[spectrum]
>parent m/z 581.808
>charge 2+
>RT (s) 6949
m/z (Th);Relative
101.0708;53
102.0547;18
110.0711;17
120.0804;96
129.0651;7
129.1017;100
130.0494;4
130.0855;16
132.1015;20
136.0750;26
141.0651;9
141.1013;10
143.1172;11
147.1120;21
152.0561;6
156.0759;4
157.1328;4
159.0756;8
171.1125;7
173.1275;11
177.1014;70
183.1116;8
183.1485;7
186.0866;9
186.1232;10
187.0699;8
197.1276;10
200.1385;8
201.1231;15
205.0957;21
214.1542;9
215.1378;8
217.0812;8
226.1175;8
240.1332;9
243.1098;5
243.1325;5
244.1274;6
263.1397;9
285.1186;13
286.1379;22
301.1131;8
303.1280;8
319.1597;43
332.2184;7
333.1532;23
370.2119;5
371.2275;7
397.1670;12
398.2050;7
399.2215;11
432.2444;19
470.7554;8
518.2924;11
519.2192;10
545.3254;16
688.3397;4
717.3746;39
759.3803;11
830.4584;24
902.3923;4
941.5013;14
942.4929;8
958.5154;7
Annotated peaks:
147.11	y1 +K
319.16	y3 +GD
432.24	y4 +I
545.33	y5 +L
717.37	y7 +GD
830.46	y8 +L
958.52	y9 +Q
205.10	b2 +GF
333.15	b3 +Q
129.10	y1-H2O
130.09	y1-NH3
244.13	y2-H2O
470.76	y9-H2O++
177.10	a2
143.12	internal LG-CO
171.11	internal LG
286.14	internal LGD
399.22	internal LGDL
101.07	Imm-Q
120.08	Imm-F
Potential peptides:
1) GFQLGDLIGDK | 99%
PTMs: none
Explained intensity: 60%
Cleavages seen: 7 of 10
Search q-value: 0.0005
From protein: Small ribosomal subunit protein bS1 homolog (ypfD, P38494)
Organism: Bacillus subtilis
Neutral mass: 1161.601 Da
Order not fixed by the main ion series: G1-F2, G5-D6, G9-D10

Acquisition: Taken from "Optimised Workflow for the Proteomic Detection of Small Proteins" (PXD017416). The sample was obtained from Bacillus subtilis subsp. subtilis str. 168. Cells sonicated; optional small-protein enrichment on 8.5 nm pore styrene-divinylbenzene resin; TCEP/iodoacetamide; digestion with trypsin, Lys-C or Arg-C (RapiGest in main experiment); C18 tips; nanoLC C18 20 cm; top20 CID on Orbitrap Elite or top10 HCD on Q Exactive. Sample details: strain: 168 trp+; material: cells (intracellular proteins); extract: Lys-C digest; method: Q Exactive, HCD. Digestion of the proteins employed trypsin. Precursors were fragmented using HCD.